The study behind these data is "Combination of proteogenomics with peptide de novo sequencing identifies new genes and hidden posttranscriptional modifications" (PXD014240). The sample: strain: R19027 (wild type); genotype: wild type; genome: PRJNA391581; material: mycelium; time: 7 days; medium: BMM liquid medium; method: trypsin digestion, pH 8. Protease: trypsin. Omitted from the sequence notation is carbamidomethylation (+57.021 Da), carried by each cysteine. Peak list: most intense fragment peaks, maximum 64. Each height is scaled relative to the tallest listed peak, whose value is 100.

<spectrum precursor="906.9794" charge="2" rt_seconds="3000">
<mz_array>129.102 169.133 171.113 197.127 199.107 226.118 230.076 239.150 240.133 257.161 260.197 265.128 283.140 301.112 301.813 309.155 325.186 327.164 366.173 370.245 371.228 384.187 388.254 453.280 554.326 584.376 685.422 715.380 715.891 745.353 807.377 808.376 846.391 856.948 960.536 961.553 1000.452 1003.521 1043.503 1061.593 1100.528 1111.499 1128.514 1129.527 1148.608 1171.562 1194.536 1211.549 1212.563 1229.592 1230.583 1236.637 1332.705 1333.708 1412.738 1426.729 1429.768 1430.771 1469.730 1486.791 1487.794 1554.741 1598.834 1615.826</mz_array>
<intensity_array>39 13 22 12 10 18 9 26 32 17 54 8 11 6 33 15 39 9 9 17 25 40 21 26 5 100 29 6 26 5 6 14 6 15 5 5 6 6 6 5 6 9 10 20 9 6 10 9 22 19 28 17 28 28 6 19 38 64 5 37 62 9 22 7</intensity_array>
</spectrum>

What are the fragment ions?
169.13 → internal-PV-CO
171.11 → a2
197.13 → internal-PV
199.11 → b2
226.12 → internal-PQ
257.16 → internal-QK
260.20 → y2
283.14 → internal-PQG
309.16 → b3-H2O
325.19 → internal-PVQ
327.16 → b3
366.17 → b4-H2O
370.25 → y3-H2O
371.23 → y3-NH3
384.19 → b4
388.25 → y3
453.28 → internal-PVQK
584.38 → y5
685.42 → y6
715.38 → y13++
960.54 → y8
1061.59 → y9
1100.53 → a11
1111.50 → b11-NH3
1128.51 → b11
1211.55 → b12-H2O
1212.56 → b12-NH3
1229.59 → b12
1332.71 → y12
1333.71 → y12 M+1
1412.74 → y13-NH3
1429.77 → y13
1430.77 → y13 M+1
1486.79 → y14
1487.79 → y14 M+1

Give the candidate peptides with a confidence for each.
TPQGPPSSTFQTPVQKL
Assignment confidence: confident
Close rivals: n/a

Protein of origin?
Coronin (SMACR_02227, A0A8S8ZN49), residues 504 to 520.

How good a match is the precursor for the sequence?
The calculated m/z equals 906.9782; accordingly, the error equals +1.4 ppm.